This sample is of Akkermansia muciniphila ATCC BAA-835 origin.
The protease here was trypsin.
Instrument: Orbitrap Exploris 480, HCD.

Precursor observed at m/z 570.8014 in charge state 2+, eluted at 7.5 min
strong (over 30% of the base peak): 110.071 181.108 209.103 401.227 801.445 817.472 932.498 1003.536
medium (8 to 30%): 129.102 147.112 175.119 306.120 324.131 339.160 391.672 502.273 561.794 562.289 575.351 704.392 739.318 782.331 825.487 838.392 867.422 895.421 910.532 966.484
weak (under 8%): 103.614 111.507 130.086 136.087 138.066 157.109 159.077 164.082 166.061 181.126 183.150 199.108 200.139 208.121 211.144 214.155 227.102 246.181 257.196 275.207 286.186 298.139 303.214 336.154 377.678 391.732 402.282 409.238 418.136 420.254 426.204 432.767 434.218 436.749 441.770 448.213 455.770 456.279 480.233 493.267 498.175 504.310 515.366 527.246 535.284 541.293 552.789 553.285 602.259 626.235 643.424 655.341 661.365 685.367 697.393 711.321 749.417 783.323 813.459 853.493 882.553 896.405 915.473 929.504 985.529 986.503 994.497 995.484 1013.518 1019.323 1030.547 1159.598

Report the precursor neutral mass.
Take the m/z, subtract 1.00728, multiply what remains by 2, and you get 1139.588 Da.

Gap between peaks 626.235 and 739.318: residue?
The two peaks differ by 113.083; this matches leucine or isoleucine (L/I), residue mass 113.084.

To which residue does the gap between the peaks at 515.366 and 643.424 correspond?
The gap is 128.058, which matches glutamine (Q), residue mass 128.059.

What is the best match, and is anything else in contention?
HADC[Propionamide]QIVKR
Estimated confidence: highly likely, 90%

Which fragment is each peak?
110.07  immonium H
157.11  y1-H2O
175.12  y1
181.11  a2
209.10  b2
286.19  y2-NH3
303.21  y2
306.12  b3-H2O
324.13  b3
402.28  y3
409.24  y6 2+
418.14  internal-DC[Propionamide]Q
493.27  y8-H2O 2+
498.18  b4
502.27  y8 2+
515.37  y4
561.79  precursor-H2O 2+
562.29  precursor-NH3 2+
626.24  b5
643.42  y5
711.32  a6
739.32  b6
817.47  y6
838.39  b7
915.47  y7-NH3
932.50  y7
966.48  b8
985.53  y8-H2O
986.50  y8-NH3
1003.54  y8

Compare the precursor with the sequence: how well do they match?
Calculated m/z 570.8008 implies an error of +1.1 ppm.

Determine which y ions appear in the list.
y1, y2, y3, y4, y5, y6, y7 and y8.

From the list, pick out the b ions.
b2, b3, b4, b5, b6, b7 and b8.

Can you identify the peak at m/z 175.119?
m/z 175.119 corresponds to y1, i.e. the last residue (R), charge 1+.